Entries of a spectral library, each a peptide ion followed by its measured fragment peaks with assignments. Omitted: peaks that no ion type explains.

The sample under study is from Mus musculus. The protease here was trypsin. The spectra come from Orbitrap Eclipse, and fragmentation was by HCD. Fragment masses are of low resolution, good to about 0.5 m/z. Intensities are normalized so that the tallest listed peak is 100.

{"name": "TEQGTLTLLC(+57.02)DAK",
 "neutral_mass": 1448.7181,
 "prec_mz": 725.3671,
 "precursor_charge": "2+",
 "peaks": [[203.13, 67.03, "a2+"], [218.16, 25.18, "y2+"], [231.13, 49.25, "b2+"], [359.02, 24.14, "b3+"], [416.22, 18.87, "b4+"], [493.21, 50.70, "y4+"], [499.19, 17.54, "b5-H2O+"], [601.49, 93.59, "y11-H2O++"], [606.30, 64.31, "y5+"], [716.43, 39.16, "parent-H2O++"], [719.39, 63.74, "y6+"], [720.54, 12.31, "y6+ iso1"], [820.37, 100.00, "y7+"], [933.70, 86.83, "y8+"], [1034.55, 57.99, "y9+"], [1073.59, 13.88, "y10-H2O+"]]}
Estimated confidence: very strong

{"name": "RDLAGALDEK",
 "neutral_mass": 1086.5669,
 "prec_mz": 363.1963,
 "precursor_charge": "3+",
 "peaks": [[255.14, 11.83, "b2-NH3+"], [258.12, 42.16, "y2-H2O+"], [272.17, 90.87, "b2+"], [276.15, 44.56, "y2+"], [373.16, 10.24, "y3-H2O+"], [385.21, 100.00, "b3+"], [391.15, 38.13, "y3+"], [392.20, 14.27, "y3+ iso1"], [456.24, 16.64, "b4+"], [466.19, 11.40, "y9++"], [504.36, 24.65, "y4+"], [513.29, 45.34, "b5+"], [575.37, 7.90, "y5+"], [584.32, 14.18, "b6+"], [632.31, 28.96, "y6+"]]}
Estimated confidence: very strong

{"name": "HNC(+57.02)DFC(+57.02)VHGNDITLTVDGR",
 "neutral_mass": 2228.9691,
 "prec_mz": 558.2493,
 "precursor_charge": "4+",
 "peaks": [[232.15, 26.67, "y2+"], [235.05, 5.64, "b2-NH3+"], [252.15, 7.38, "b2+"], [347.14, 16.56, "y3+"], [412.18, 6.52, "b3+"], [446.16, 15.63, "y4+"], [447.05, 6.46, "y4+ iso1"], [527.28, 6.08, "b4+"], [535.98, 8.87, "b8++"], [547.30, 52.40, "y5+"], [548.43, 13.08, "y5+ iso1"], [621.31, 10.93, "b10++"], [660.44, 26.38, "y6+"], [679.07, 100.00, "b11++"], [735.41, 19.66, "b12++"], [761.30, 10.07, "y7+"], [762.30, 5.84, "y7+ iso1"], [786.05, 21.03, "b13++"], [834.20, 7.08, "b6+"], [933.33, 5.60, "b7+"]]}
Estimated confidence: very strong

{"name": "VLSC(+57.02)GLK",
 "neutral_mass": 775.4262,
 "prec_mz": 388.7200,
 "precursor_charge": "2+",
 "peaks": [[185.22, 44.70, "a2+"], [213.08, 12.07, "b2+"], [260.13, 3.69, "y2+"], [272.15, 17.57, "a3+"], [317.23, 4.89, "y3+"], [477.33, 5.54, "y4+"], [517.14, 4.45, "b5+"], [546.20, 9.69, "y5-H2O+"], [564.26, 100.00, "y5+"], [565.29, 7.75, "y5+ iso1"], [659.32, 4.90, "y6-H2O+"], [677.40, 50.29, "y6+"]]}
Estimated confidence: strong